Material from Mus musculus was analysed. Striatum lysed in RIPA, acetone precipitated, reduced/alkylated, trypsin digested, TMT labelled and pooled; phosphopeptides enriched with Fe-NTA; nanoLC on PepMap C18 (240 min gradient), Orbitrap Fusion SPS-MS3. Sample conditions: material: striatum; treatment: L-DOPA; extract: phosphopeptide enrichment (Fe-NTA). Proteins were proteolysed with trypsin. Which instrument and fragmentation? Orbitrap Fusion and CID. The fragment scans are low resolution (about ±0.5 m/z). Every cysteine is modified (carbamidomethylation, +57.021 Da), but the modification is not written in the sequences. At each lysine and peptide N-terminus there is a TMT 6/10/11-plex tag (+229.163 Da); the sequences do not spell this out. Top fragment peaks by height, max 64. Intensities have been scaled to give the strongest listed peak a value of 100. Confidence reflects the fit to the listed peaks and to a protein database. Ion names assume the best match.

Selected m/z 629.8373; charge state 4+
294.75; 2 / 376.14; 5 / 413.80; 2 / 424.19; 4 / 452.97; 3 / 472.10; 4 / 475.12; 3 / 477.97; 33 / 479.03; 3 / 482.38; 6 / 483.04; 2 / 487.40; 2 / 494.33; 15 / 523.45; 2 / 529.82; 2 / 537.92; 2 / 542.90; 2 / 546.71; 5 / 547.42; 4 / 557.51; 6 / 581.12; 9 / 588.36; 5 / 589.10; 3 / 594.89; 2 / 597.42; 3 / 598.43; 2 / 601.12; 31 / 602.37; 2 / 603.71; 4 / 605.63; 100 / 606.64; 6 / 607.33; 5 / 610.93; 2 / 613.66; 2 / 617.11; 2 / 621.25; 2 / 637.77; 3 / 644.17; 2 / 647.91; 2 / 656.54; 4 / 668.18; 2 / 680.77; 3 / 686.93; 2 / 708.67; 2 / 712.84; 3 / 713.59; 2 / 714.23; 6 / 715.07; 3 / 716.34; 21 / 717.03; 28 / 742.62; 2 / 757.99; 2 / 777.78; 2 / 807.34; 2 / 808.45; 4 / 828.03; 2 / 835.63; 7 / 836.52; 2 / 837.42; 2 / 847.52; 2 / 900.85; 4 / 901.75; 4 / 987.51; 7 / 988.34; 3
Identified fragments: 475.12 b3 | 477.97 y8^3 | 494.33 b8-H3PO4^2 | 542.90 b9-H3PO4^2 | 601.12 y11^3 | 605.63 parent-H3PO4^4 | 607.33 b10-H3PO4^2 | 712.84 b11^2 | 716.34 b5 | 835.63 y10^2 | 847.52 b6 | 987.51 b8-H3PO4 | 988.34 b8-H3PO4+i
Ranked matches:
* SSAIQMGT[Phospho]PELEKETK (confidence 99%)
PTMs: phosphorylation on T8
Formula: C97[13C]12H186N22[15N]3O37PS
Theoretical neutral mass: 2515.3213 Da
Precursor error: -0.5 ppm
Intensity explained: 57%
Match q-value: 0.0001
Measured neutral mass: 2515.320 Da